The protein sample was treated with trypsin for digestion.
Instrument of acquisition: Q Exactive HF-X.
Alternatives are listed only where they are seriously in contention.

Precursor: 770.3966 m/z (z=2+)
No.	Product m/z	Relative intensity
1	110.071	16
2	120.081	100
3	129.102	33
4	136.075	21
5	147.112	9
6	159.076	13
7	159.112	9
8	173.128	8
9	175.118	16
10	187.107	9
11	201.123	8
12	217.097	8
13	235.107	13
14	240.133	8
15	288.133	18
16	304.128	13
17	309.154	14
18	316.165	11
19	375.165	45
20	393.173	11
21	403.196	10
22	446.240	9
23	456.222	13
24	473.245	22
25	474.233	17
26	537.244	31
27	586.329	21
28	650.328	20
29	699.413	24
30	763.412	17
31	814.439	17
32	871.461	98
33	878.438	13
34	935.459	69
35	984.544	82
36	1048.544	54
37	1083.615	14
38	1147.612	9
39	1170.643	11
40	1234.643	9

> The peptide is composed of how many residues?
It has 15 residues.

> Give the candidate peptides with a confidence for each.
ASFSVLGDILGSAM[Oxidation]R - 0.99

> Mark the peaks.
Imm-F 120.081
y9-CH4SO 871.461
y10-CH4SO 984.544
y9 935.459
y10 1048.544
b4-H2O 375.165
y5 537.244
y7-CH4SO 699.413
y5-CH4SO 473.245
y6-CH4SO 586.329
y6 650.328
b3-H2O 288.133
b5-H2O 474.233
y8-CH4SO 814.439
y7 763.412
y1 175.118
y11-CH4SO 1083.615
internal SF 235.107
y8 878.438
b2 159.076
y12-CH4SO 1170.643
b4 393.173
internal SV 187.107
y12 1234.643
internal SV-CO 159.112
internal SF-H2O 217.097

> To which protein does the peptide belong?
Alpha-2-macroglobulin (A2M, Q7SIH1, Bos taurus), residues 983 to 997.